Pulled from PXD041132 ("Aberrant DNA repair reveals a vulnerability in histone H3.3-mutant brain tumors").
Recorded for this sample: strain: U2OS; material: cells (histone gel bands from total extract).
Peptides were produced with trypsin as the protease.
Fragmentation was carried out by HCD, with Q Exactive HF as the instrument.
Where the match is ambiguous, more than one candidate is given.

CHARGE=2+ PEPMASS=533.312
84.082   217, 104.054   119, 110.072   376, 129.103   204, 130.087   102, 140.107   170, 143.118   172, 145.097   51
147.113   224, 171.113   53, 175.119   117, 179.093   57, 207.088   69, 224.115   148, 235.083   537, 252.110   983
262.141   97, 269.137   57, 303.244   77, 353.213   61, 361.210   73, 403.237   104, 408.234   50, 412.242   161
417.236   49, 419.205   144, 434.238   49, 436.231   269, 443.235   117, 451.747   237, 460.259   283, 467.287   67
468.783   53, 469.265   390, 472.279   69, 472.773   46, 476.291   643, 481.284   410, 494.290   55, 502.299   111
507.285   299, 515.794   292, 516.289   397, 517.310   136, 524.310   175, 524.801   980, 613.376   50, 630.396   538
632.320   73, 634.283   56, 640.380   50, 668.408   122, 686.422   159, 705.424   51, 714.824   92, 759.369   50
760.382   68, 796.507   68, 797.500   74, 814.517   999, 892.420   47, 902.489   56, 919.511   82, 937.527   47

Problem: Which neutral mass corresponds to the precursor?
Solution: The expression (m/z − 1.00728) × 2 evaluates to 1064.609 Da.

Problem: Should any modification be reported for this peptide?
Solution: Yes, namely propionylation on K3.

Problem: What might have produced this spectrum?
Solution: NHK[+56.0262]LRVDK
ID confidence: 0.90
Alternatives: none close

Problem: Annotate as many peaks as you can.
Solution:
147.11: y(1)+
262.14: y(2)+
361.21: y(3)+
517.31: y(4)+
630.40: y(5)+
814.52: y(6)+
476.29: y(7)++
252.11: b(2)+
436.23: b(3)+
705.42: b(5)+
353.21: b(5)++
919.51: b(7)+
460.26: b(7)++
129.10: y(1)-H2O+
130.09: y(1)-NH3+
796.51: y(6)-H2O+
467.29: y(7)-H2O++
235.08: b(2)-NH3+
419.21: b(3)-NH3+
902.49: b(7)-NH3+
451.75: b(7)-NH3++
224.12: a(2)+
408.23: a(3)+
524.31: precursor-H2O++
524.80: precursor-NH3++
84.08: immonium K-NH3
110.07: immonium H

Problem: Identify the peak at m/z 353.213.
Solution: At m/z 353.213 the ion is b(5)++, which denotes the first 5 residues (NHKLR), charge 2+.